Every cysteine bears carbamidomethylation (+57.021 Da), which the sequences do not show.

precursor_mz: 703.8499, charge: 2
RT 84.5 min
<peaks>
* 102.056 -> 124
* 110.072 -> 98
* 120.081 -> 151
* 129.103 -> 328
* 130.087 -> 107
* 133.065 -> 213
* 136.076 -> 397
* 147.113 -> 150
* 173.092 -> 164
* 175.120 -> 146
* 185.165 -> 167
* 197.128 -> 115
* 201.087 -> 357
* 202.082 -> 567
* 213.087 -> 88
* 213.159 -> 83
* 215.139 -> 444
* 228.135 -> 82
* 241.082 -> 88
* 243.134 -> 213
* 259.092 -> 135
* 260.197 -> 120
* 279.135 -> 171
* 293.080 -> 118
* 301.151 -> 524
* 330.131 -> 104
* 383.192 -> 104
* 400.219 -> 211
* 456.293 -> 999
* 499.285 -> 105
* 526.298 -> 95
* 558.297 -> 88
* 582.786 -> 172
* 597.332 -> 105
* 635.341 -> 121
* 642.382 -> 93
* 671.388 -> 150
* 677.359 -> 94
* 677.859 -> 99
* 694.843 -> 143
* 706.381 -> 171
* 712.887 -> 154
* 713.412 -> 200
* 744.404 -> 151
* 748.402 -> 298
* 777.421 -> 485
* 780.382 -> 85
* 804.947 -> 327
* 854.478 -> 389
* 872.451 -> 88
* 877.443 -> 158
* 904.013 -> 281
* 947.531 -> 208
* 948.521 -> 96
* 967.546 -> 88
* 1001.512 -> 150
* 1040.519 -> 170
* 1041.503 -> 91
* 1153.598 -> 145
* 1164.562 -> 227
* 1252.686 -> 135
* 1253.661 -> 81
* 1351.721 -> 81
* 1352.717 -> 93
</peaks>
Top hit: EIYEQFAHELK (99%)
Mods: none; Formula: C65H95N15O20; Theoretical neutral mass: 1405.6878 Da; Error: -1.8 ppm; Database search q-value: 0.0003; Protein's organism: Saccharomyces cerevisiae; Stretches of unproven order: E1-I2, H8-E9
Identified fragments: a1 102.056 | imm. H 110.072 | imm. F 120.081 | y1-H2O 129.103 | y1-NH3 130.087 | imm. Y 136.076 | y1 147.113 | a2 215.139 | b2 243.134 | y2 260.197 | y4 526.298 | y9^2 582.786 | y5 597.332 | prec-H2O^2 694.843 | y6 744.404 | y7 872.451 | y8 1001.512 | y9 1164.562

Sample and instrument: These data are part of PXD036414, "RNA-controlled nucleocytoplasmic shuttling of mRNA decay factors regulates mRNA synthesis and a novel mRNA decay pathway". Species of origin: Saccharomyces cerevisiae. Enzymatic digestion was performed using trypsin. Setup: Q Exactive, HCD.